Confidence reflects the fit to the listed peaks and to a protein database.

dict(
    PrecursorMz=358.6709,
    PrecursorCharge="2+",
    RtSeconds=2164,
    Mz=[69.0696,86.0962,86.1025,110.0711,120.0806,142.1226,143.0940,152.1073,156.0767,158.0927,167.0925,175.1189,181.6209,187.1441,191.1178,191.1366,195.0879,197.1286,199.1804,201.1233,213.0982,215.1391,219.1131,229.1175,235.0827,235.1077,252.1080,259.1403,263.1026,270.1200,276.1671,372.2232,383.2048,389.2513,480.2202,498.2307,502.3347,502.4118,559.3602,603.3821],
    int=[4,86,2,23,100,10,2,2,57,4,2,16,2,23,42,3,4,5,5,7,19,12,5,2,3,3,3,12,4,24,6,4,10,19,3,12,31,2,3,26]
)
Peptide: AFDLGGH
Certainty: 98%
Chemical formula: C32H45N9O10; Intensity explained: 67%; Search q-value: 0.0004; Peptide ends: one end was not made by the enzyme; Residues whose order the peaks leave open: A1-F2
Identified fragments: immonium F = 120.0806 | immonium L/I = 86.0962 | y1 = 156.0767 | a2 = 191.1178 | y3 = 270.1200 | immonium H = 110.0711 | y2 = 213.0982 | y5 = 498.2307 | y4 = 383.2048 | int DL-CO = 201.1233 | b2 = 219.1131 | y2-H2O = 195.0879 | int FD = 263.1026 | y5-H2O = 480.2202 | y3-H2O = 252.1080 | int FD-CO = 235.1077 | int DL = 229.1175

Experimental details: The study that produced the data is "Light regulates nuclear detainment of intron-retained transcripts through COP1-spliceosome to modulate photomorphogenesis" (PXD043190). Biological source: Arabidopsis thaliana. Conditions of this sample: genotype: DCS2 overexpression (YFP tag); treatment: immunoprecipitation bait DCS2 (YFP tag). The digesting enzyme was trypsin. Run on Orbitrap Fusion, fragmented with HCD.